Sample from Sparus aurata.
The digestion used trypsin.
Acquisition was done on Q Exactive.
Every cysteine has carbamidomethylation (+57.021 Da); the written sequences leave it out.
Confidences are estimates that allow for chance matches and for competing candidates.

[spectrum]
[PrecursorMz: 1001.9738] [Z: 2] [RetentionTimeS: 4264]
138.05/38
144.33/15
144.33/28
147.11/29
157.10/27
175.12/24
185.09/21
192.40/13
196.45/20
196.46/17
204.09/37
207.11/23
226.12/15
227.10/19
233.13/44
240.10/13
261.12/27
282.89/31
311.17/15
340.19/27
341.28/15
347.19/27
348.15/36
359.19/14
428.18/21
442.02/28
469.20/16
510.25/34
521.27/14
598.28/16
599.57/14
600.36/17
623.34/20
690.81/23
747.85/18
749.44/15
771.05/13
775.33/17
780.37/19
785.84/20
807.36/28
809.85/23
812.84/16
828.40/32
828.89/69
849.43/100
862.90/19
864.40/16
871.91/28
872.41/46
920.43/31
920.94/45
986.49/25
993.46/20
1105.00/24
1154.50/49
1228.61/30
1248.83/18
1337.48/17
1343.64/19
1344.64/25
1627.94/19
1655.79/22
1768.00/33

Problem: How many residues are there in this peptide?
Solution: Residues: 17.

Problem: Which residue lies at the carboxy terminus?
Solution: Residue: lysine (K).

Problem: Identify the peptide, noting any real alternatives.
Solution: YPSPSQDELHPEIYAEK [near certain]

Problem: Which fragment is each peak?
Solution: {"147.11": "y1 +K", "347.19": "y3 +AE", "510.25": "y4 +Y", "623.34": "y5 +I", "849.43": "y7 +PE", "986.49": "y8 +H", "1228.61": "y10 +EL", "1343.64": "y11 +D", "1655.79": "y14 +PSQ", "828.40": "y14^2+", "871.91": "y15^2+ +S", "920.43": "y16^2+ +P", "261.12": "b2 +YP", "348.15": "b3 +S", "775.33": "b7", "1154.50": "b10 +ELH", "690.81": "b12^2+ +PE", "864.40": "b15^2+ +IYA", "862.90": "y15-H2O^2+", "233.13": "a2", "993.46": "prec-NH3^2+", "157.10": "int(PS-CO)", "185.09": "int(PS)", "227.10": "int(PE)", "340.19": "int(PEI)", "428.18": "int(PSQD)", "872.41": "y15^2+ isotope", "920.94": "y16^2+ isotope", "1344.64": "y11 isotope"}

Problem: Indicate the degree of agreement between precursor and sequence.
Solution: Theoretical m/z 1001.9733; mass error +0.5 ppm.

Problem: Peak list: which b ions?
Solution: b2, b3, b7, b10, b12 and b15.

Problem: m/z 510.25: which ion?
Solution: The signal at m/z 510.25 is annotated y4: the last 4 residues (YAEK), charge 1+.

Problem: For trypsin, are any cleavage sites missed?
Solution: Zero missed sites.